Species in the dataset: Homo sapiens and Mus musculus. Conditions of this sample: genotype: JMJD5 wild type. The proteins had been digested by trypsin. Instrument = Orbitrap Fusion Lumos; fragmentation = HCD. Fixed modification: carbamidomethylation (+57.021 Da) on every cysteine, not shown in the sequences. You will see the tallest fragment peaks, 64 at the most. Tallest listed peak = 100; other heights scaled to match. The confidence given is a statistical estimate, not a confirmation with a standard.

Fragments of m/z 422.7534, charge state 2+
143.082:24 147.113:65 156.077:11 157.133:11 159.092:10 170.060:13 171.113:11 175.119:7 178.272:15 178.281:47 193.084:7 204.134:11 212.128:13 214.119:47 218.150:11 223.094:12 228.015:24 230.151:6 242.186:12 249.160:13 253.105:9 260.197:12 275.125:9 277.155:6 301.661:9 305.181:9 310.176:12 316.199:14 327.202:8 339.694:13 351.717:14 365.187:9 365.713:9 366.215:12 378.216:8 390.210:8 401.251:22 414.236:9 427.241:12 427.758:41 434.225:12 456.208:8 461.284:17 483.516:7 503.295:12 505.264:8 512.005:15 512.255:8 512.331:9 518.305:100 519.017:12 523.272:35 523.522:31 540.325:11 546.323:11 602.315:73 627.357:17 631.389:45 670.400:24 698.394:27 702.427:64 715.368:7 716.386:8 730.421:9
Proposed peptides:
1. [+43.0058]-VALGASRK [45%]
2. [+43.0058]-VAIGASRK [45%]
Labelled peaks (top candidate):
518.305	y5
147.113	y1
702.427	y7
214.119	b2
631.389	y6
698.394	b7
670.400	a7
143.082	b1
461.284	y4
351.717	y7^2
316.199	y6^2
366.215	b4-18
327.202	b3